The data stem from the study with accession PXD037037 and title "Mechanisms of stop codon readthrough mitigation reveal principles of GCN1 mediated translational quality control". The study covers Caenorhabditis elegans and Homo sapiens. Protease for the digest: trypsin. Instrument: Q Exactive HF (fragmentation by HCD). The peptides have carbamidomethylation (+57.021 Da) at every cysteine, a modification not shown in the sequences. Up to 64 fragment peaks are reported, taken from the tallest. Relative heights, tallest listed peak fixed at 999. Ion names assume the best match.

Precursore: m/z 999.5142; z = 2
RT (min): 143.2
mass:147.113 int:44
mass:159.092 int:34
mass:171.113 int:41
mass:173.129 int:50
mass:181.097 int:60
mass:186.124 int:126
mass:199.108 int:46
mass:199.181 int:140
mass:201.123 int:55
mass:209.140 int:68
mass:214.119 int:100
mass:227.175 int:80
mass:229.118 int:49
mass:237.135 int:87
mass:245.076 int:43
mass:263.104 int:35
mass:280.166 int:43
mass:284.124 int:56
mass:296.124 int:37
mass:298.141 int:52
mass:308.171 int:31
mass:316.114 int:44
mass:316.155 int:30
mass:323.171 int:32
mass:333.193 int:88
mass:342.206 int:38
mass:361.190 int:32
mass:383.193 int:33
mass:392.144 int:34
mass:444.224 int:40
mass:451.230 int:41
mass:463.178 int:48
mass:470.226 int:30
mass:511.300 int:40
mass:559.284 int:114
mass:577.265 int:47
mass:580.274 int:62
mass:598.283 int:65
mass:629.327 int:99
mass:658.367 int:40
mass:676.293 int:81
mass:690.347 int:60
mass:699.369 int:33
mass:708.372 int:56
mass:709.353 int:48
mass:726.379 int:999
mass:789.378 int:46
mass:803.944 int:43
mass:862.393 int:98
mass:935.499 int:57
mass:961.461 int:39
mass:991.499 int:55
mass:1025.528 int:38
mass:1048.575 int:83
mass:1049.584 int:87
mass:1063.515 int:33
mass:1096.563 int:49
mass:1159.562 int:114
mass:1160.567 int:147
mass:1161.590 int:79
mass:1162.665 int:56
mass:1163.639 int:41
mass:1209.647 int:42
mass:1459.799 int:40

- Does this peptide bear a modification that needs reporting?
  No modifications to list.

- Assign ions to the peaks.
  147.113 [y1 +K]; 629.327 [y5]; 726.379 [y6 +P]; 1025.528 [y9 +ALD]; 1096.563 [y10 +A]; 1209.647 [y11 +L]; 214.119 [b2 +NV]; 361.190 [b3 +F]; 676.293 [b6 +DEA]; 789.378 [b7 +I]; 708.372 [y6-H2O]; 709.353 [y6-NH3]; 186.124 [a2]; 333.193 [a3]; 316.114 [int DEA]; 323.171 [int PPQ]; 392.144 [int FDE]; 451.230 [int PPQQ]; 580.274 [int PPQQE]

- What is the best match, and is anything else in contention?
  NVFDEAILAALDPPQQEK
Estimated probability: 0.99

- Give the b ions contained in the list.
  b2, b3, b6 and b7.

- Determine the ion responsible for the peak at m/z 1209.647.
  m/z 1209.647 = y11; the last 11 residues (LAALDPPQQEK), charge 1+.

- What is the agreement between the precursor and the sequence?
  The calculated m/z is 999.5126, so the error is +1.6 ppm.

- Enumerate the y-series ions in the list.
  y1, y5, y6, y9, y10 and y11.